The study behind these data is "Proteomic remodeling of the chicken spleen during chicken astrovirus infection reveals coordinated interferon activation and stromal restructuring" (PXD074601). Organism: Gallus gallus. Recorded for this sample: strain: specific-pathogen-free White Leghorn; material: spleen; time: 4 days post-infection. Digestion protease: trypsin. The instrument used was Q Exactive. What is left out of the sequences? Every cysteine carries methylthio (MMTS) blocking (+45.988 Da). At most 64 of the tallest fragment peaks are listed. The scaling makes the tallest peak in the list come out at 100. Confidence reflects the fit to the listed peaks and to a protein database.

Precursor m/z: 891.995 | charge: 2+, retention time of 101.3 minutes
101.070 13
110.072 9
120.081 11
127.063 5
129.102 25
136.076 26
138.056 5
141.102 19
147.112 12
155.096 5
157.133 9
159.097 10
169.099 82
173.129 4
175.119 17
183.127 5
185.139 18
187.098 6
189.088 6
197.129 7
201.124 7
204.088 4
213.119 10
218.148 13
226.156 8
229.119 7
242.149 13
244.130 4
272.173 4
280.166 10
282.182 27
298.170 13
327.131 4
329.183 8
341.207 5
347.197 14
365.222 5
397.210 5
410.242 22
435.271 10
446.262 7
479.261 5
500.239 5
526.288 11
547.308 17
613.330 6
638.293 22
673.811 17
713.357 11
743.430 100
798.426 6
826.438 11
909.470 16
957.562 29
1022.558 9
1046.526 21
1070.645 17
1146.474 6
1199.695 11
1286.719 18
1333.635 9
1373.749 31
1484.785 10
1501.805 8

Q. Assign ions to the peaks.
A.
147.112: y1
218.148: y2
347.197: y3
446.262: y4
547.308: y5
743.430: y7
957.562: y9
1070.645: y10
1199.695: y11
1286.719: y12
1373.749: y13
1501.805: y14
169.099: b2
282.182: b3
410.242: b4
713.357: b7
826.438: b8
129.102: y1-18
201.124: y2-17
329.183: y3-18
1484.785: y14-17
479.261: b5-18
909.470: b9-18
1022.558: b10-18
141.102: a2
197.129: internal PV
229.119: internal VE
242.149: internal IQ
526.288: internal PVTVE
101.070: immonium Q

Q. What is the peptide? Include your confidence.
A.
1. PAIQSSEITIPVTVEAK, almost certain, 99%

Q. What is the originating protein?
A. Heat shock protein beta-1 (HSPB1, Q00649), residues 170 to 186.

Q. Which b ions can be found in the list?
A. b2, b3, b4, b7 and b8.

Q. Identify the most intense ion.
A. m/z 743.430 = y7; the last 7 residues (PVTVEAK), charge 1+.